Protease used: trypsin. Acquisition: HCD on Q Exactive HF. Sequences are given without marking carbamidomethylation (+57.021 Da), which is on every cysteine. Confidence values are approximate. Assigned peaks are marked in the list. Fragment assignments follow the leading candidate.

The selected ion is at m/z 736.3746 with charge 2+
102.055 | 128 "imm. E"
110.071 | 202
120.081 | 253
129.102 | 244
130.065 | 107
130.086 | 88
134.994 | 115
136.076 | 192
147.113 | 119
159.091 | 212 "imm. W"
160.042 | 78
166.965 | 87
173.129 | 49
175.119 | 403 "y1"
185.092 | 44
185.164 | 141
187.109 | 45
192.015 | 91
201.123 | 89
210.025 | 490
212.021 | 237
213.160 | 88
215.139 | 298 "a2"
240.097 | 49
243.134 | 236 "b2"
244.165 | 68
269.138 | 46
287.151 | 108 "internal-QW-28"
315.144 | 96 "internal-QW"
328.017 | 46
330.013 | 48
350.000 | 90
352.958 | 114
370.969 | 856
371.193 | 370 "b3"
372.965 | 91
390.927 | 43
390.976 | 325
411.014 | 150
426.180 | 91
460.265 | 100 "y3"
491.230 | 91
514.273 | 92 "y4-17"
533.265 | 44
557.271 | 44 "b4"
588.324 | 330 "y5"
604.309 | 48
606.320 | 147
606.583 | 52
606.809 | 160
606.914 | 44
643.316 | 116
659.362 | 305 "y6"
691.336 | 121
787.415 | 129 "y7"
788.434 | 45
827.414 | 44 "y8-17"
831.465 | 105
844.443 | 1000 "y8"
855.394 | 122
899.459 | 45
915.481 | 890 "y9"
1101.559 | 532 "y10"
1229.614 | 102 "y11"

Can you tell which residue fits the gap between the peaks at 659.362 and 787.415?
Gap: 128.053 | Match: glutamine (Q) | Residue mass: 128.059

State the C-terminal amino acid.
R = arginine.

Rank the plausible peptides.
LEQWAGQAGAWVR
Assignment confidence: 99%

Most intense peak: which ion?
mz=844.443; ion=y8; description=the last 8 residues (GQAGAWVR), charge 1+

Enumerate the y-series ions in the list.
y1, y3, y5, y6, y7, y8, y9, y10 and y11.

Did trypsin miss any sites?
Missed sites: 0.